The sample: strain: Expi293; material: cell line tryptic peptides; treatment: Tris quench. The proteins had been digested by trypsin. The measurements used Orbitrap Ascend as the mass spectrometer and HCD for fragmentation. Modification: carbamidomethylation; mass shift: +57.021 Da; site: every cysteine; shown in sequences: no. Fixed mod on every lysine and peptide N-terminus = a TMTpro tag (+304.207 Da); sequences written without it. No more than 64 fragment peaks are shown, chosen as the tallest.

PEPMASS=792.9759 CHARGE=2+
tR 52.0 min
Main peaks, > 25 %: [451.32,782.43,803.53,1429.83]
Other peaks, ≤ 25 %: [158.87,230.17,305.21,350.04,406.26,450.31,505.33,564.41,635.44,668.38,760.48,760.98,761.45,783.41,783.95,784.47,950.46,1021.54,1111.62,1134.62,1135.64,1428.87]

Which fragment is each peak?
451.32	y1
635.44	y3
803.53	y5
505.33	b2
782.43	b4
784.47	p-NH3^2

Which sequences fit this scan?
TVYNPAALK 0.99